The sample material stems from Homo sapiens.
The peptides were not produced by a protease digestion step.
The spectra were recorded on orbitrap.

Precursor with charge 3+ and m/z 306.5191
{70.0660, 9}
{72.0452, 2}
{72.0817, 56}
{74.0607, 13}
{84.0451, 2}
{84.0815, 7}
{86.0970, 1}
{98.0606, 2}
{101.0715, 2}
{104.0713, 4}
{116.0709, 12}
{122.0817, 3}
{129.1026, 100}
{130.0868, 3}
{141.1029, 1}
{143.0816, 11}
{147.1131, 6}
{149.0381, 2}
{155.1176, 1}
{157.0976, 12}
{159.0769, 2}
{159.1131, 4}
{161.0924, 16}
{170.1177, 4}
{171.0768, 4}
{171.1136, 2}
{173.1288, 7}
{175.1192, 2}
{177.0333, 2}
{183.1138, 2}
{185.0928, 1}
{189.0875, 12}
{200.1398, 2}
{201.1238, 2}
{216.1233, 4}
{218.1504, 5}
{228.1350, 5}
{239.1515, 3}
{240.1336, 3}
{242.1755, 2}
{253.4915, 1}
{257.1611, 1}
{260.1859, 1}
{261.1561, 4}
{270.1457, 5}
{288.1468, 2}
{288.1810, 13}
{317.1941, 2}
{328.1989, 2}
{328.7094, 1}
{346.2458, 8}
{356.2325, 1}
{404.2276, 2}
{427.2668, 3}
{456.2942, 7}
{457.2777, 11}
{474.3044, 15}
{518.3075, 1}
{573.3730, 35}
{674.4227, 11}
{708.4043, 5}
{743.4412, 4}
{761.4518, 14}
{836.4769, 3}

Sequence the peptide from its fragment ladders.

Precursor at m/z 306.5191 and 3+, hence neutral mass 916.535 Da.

y ladder, starting at 19.018 for water plus a proton, read from the C-terminus:
y1 147.1131: +128.0953 = K
y2 218.1504: +71.0373 = A
y3 346.2458: +128.0954 = K
y4 474.3044: +128.0586 = Q
y5 573.3730: +99.0686 = V
y6 674.4227: +101.0497 = T
y7 761.4518: +87.0291 = S
Difference between MH+ and the last y ion: 156.09 = a gap that fits R, or G + V (order open)

These steps get as far as [156.09 Da]STVQKAK, leaving the gaps open.

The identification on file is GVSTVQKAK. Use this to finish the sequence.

Gap 156.09 -> GV (156.090)
Whole peptide: calculated 916.534 Da, measured 916.535.

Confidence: 99%
Peak assignments:
147.1131: y1 +K
74.0607: y1^2+
218.1504: y2 +A
346.2458: y3 +K
474.3044: y4 +Q
573.3730: y5 +V
674.4227: y6 +T
761.4518: y7 +S
157.0976: b2 +GV
130.0868: y1-NH3
200.1398: y2-H2O
201.1238: y2-NH3
456.2942: y4-H2O
457.2777: y4-NH3
328.7094: y6-H2O^2+
743.4412: y7-H2O
129.1026: a2
161.0924: internal ST-CO
171.0768: internal ST-H2O
189.0875: internal ST
228.1350: internal VQ
257.1611: internal QK
328.1989: internal QKA
356.2325: internal VQK
427.2668: internal VQKA
72.0817: imm. V
84.0451: imm. Q-NH3
84.0815: imm. K-NH3
101.0715: imm. Q